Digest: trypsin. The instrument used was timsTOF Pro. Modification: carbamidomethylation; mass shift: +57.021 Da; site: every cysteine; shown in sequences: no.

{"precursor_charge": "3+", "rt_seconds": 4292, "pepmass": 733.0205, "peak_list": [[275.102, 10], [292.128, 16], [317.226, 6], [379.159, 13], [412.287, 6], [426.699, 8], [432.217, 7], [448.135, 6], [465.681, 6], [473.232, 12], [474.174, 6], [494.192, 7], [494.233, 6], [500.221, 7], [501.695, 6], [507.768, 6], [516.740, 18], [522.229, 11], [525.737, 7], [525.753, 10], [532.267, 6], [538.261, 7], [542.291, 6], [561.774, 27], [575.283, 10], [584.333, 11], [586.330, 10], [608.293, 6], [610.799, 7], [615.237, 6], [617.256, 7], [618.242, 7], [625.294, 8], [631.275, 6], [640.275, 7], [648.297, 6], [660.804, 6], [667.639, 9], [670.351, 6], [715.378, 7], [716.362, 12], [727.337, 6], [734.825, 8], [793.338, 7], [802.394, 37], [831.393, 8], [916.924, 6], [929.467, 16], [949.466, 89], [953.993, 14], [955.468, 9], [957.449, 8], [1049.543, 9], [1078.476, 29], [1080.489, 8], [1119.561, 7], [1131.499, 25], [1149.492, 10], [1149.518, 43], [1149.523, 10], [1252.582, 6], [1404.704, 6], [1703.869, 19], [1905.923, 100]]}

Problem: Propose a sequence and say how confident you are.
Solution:
1. YQSDNGKDGLAVFSEIYYK [99%]

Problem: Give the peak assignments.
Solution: 1905.923: y17 | 949.466: y7 | 1149.518: b11 | 802.394: y6 | 1078.476: b10 | 1131.499: b11-H2O | 1703.869: y15 | 292.128: b2 | 379.159: b3 | 473.232: y3 | 275.102: b2-NH3 | 586.330: y4 | 1119.561: y9 | 793.338: b7 | 715.378: y5 | 494.192: b4 | 727.337: parent-NH3+++ | 1404.704: y12

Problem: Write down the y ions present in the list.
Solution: y3, y4, y5, y6, y7, y9, y12, y15 and y17.

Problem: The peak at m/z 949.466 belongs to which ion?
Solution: The peak at m/z 949.466 comes from y7, that is, the last 7 residues (FSEIYYK), charge 1+.

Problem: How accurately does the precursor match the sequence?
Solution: Calculated m/z 733.0198 implies an error of +1.0 ppm.

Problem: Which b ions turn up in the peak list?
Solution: b2, b3, b4, b7, b10 and b11.